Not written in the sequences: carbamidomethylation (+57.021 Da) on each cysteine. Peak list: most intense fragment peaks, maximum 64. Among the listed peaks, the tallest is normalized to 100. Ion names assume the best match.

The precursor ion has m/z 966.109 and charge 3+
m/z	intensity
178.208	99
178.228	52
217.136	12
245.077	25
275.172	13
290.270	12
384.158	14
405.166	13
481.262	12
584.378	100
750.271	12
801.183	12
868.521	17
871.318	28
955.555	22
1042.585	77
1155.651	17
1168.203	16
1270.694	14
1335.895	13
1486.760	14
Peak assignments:
- y2 +QK, 275.17
- y5 +PVL, 584.38
- y8 +GNI, 868.52
- y9 +S, 955.56
- y10 +S, 1042.59
- y11 +I, 1155.65
- y12 +D, 1270.69
- y14 +TD, 1486.76
- b3 +IMC, 405.17
- b15++, 871.32
- a2, 217.14
- ED internal, 245.08
Rank 1: IMCCGGK[+114.0429]SSEDATDDISSGNIPVLQK
Confidence: good, 90%
Explained intensity: 59% | Bonds covered: 9 of 25 | Measured neutral mass: 2895.305 Da | Order taken from the database: I1-C3, C4-A12, T13-D14, G19-I21, P22-L24, Q25-K26

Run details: Sample organism: Homo sapiens. Recorded for this sample: strain: HEK293T; material: cells; genotype: mysterin RING finger and RZ finger mutant (H4014N/H4509A) overexpression; extract: K-ε-GG ubiquitin remnant peptide enrichment. The digesting enzyme was trypsin. MS/MS on Orbitrap Fusion Lumos, fragmentation by HCD.